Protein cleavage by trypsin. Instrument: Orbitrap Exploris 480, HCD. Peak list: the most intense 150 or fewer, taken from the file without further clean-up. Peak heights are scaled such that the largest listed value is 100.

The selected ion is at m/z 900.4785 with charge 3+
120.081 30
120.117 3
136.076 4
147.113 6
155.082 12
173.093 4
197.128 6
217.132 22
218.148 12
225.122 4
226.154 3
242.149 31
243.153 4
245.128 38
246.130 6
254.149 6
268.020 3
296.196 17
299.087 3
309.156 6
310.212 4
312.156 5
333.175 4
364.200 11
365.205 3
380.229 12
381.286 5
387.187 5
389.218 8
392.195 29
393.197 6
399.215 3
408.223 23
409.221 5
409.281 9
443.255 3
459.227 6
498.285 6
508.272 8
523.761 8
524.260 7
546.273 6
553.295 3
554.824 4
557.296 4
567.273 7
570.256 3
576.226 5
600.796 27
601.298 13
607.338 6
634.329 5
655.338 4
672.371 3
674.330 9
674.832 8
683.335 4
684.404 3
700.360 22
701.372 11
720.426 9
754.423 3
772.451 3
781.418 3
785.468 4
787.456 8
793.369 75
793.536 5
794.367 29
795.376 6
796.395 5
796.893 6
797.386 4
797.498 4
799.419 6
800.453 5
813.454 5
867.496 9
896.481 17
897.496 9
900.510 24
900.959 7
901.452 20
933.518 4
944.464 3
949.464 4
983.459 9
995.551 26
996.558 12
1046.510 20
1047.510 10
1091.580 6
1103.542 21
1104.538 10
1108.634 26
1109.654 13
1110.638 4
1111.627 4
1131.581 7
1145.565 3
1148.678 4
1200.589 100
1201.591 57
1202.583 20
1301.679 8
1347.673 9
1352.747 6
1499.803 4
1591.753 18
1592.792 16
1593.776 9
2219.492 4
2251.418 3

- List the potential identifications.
    LQFPDVPVVIPFFPGPGVPEYADAK: 99%

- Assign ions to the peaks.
  1200.589: y12
793.369: y7
1201.591: y12 M+1
245.128: internal FP
242.149: b2
120.081: Imm-F
392.195: internal PFF
794.367: y7 M+1
600.796: y12++
995.551: b9
1108.634: b10
408.223: internal PGPGV
217.132: internal FP-CO
700.360: b6
1103.542: y11
1046.510: y10
1591.753: y15
896.481: b8
296.196: internal VPV
601.298: y12++ M+1
996.558: b9 M+1
155.082: internal PG
218.148: y2
1047.510: y10 M+1
1104.538: y11 M+1
1347.673: y13
409.281: internal PVVI
674.330: y13++
508.272: internal PDVPV
674.832: y13++ M+1
389.218: b3
523.761: y10++
524.260: y10++ M+1
567.273: y5
254.149: internal PGV
795.376: y7 M+2
309.156: internal PGPG
246.130: internal FP M+1
147.113: y1
197.128: internal VP
1352.747: b12
393.197: internal PFF M+1
607.338: internal PDVPVV
796.893: y15++ M+1
796.395: y15++
312.156: internal PDV
576.226: internal PEYAD
387.187: y4-NH3
225.122: b2-NH3
243.153: b2 M+1
333.175: y3
1499.803: b13
683.335: b6-NH3
949.464: y9
136.076: Imm-Y
310.212: internal VIP
672.371: a6

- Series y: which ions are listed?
  y1, y2, y3, y5, y7, y9, y10, y11, y12, y13 and y15.